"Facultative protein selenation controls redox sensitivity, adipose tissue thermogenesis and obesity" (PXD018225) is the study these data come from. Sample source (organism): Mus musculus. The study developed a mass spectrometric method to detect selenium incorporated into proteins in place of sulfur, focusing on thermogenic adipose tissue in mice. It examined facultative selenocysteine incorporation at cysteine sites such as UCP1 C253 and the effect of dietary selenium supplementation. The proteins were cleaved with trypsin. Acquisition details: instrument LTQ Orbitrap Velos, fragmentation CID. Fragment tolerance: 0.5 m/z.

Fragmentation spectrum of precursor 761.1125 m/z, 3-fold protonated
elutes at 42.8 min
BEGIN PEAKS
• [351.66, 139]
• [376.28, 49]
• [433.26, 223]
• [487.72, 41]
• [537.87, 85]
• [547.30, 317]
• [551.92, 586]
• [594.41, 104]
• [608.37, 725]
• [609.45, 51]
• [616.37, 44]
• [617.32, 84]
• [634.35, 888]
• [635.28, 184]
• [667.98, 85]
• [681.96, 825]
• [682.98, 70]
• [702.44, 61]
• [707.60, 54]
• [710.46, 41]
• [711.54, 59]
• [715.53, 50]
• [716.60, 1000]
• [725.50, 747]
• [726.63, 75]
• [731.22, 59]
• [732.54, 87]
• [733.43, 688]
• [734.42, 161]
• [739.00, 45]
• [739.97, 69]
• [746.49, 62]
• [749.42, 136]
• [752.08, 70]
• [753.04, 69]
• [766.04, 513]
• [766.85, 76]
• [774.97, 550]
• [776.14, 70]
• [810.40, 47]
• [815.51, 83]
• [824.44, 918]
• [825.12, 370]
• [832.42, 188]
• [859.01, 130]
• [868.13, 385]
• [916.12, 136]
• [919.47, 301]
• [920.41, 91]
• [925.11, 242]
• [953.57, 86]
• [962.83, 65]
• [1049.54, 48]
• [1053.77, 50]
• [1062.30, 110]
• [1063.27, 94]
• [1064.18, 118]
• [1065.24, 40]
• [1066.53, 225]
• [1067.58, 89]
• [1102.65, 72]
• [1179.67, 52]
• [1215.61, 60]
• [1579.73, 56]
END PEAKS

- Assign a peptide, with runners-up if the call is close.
  * [+229.1629]-K[+229.1629]DNTGQIFSVVSNGK[+229.1629] - 0.99

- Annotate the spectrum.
  351.66: b2(2+), 376.28: y1, 433.26: y2, 487.72: b5(2+), 547.30: y3, 551.92: b6(2+), 608.37: b7(2+), 616.37: y4-H2O, 617.32: y4-NH3, 634.35: y4, 635.28: y4 M+1, 681.96: b8(2+), 702.44: b2, 715.53: y5-H2O, 716.60: b9-H2O(2+), 725.50: b9(2+), 733.43: y5, 734.42: y5 M+1, 766.04: b10-H2O(2+), 774.97: b10(2+), 815.51: b11-H2O(2+) or y6-NH3, 824.44: b11(2+), 832.42: y6, 859.01: b12-H2O(2+), 868.13: b12(2+), 916.12: b13-H2O(2+), 919.47: y7, 920.41: y7 M+1, 925.11: b13(2+), 953.57: b14(2+), 1049.54: y8-NH3, 1066.53: y8, 1067.58: y8 M+1, 1102.65: b6, 1179.67: y9, 1215.61: b7, 1579.73: y13

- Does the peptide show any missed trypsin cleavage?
  1 found, after K1.

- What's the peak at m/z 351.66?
  The peak at m/z 351.66 is b2(2+): the first 2 residues (KD), charge 2+.

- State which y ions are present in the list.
  y1, y2, y3, y4, y5, y6, y7, y8, y9 and y13.

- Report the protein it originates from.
  Thrombospondin-1 (Thbs1, P35441), residues 110 to 124.